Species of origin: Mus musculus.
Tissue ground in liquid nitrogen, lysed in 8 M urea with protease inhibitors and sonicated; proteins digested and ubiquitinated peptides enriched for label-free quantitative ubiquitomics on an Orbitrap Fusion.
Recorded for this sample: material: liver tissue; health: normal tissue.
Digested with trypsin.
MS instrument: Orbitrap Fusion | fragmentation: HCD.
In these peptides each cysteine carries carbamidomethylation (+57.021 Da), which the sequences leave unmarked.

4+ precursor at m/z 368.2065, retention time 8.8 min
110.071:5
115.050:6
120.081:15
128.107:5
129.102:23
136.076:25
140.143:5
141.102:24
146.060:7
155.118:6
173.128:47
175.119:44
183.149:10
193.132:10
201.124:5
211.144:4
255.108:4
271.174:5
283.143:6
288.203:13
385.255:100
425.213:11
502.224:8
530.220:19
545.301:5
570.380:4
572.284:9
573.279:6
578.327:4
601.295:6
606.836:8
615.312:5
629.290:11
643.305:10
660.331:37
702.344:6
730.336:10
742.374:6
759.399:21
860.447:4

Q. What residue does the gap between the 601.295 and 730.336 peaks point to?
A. They sit 129.041 apart, and that matches glutamate (E) (residue mass 129.043).

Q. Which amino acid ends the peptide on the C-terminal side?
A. Arginine (R)

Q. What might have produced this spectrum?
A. {"TVDREELK(gg)PIR": 0.99}

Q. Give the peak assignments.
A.
173.128  a2
175.119  y1
183.149  int(PI-CO)
193.132  y3^2
201.124  b2
211.144  int(PI)
271.174  y2-NH3
288.203  y2
385.255  y3
530.220  int(DREE)
601.295  b5
702.344  a6
730.336  b6